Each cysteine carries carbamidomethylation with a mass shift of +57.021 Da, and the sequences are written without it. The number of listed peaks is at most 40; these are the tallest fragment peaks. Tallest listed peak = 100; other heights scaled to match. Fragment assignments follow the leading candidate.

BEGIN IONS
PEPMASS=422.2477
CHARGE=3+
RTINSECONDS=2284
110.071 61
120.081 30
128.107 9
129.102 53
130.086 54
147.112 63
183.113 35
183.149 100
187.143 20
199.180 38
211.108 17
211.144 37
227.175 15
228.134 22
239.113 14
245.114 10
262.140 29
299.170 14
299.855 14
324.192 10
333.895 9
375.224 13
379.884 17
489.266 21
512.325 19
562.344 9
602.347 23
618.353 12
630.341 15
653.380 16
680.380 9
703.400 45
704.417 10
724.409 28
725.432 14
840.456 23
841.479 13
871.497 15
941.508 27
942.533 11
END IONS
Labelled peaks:
ion	m/z
H immonium	110.07
y1-H2O+	129.10
y1-NH3+	130.09
y1+	147.11
a2+	183.15
internal LI-CO	199.18
b2+	211.14
internal LI	227.18
internal LN	228.13
internal TH	239.11
y2-NH3+	245.11
y2+	262.14
y3+	375.22
y4+	489.27
y5+	602.35
y6+	703.40
y7+	840.46
y8+	941.51
Best match: PLITHTLNLDK
Confidence: 0.99
Calculated monoisotopic mass: 1263.7187 Da; Mass error: +2.0 ppm; Bond coverage: 9 of 10; Source protein: Alcohol dehydrogenase 6 (ADH6, P28332); Location: 345-355; Neutral mass: 1263.721 Da; Residues whose order the peaks leave open: P1-L2

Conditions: The sample was prepared from Homo sapiens. The fragmentation method was HCD.